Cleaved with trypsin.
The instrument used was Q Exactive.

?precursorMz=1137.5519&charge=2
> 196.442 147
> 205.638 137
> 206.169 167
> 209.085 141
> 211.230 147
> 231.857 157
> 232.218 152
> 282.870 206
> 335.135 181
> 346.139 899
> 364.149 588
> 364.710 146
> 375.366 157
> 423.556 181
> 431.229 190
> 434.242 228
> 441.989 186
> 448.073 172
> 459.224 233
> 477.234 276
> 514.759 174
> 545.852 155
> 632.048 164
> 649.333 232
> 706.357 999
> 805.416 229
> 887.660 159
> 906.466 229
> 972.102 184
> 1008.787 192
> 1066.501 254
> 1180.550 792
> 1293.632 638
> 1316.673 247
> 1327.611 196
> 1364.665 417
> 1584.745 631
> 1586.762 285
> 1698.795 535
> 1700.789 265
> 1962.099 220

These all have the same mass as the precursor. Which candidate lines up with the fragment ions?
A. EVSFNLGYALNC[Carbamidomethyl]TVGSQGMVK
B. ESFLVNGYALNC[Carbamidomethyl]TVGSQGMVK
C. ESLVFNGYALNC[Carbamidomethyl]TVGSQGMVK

B
The b and y ion matches total 10 for A, 13 for B and 11 for C.

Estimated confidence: 99%
Fragment ions: 335.135 -> int(NGY), 346.139 -> b3-H2O, 364.149 -> b3, 434.242 -> y4, 459.224 -> b4-H2O, 477.234 -> b4, 649.333 -> y6, 706.357 -> y7, 805.416 -> y8, 906.466 -> y9, 1066.501 -> y10, 1180.550 -> y11, 1293.632 -> y12, 1364.665 -> y13, 1584.745 -> y15, 1698.795 -> y16